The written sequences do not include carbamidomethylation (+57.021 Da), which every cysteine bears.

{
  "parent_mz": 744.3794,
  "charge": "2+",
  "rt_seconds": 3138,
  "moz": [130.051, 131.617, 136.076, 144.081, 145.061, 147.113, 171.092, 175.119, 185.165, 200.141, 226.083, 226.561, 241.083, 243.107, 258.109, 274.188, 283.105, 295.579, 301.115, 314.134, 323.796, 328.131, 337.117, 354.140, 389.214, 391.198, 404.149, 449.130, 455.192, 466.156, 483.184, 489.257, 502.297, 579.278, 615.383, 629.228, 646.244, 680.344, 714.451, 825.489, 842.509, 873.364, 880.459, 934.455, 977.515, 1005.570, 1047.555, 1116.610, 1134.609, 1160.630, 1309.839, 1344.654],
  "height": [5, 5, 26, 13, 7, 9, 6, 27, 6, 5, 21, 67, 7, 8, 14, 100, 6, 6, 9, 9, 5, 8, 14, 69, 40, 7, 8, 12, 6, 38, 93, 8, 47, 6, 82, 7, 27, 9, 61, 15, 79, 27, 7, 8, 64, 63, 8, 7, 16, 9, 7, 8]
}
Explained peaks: 175.119 y1 | 274.188 y2 | 389.214 y3 | 502.297 y4 | 615.383 y5 | 714.451 y6 | 842.509 y7 | 1005.570 y8 | 1134.609 y9 | 226.083 b2 | 354.140 b3 | 483.184 b4 | 646.244 b5 | 873.364 b7 | 825.489 y7-NH3 | 1116.610 y9-H2O | 680.344 y11-NH3++ | 337.117 b3-NH3 | 466.156 b4-NH3 | 243.107 int NQ | 258.109 int QE | 391.198 int YQV | 136.076 imm Y
Leading candidate: (pyro)-QNQEYQVLLDVR
ID confidence: 0.99
Modifications: cyclisation to pyroglutamate on the N-terminus
Chemical formula: C65H102N18O22
Calculated monoisotopic mass: 1486.7416 Da
Bond coverage: 10 of 11
Residues whose order the peaks leave open: Q1-N2

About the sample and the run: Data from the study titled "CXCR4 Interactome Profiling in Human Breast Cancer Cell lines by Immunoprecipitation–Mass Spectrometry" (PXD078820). Species: Homo sapiens. Recorded for this sample: material: breast cancer cells; treatment: IgG control immunoprecipitation. Cleaved with trypsin. Setup: Q Exactive HF, HCD.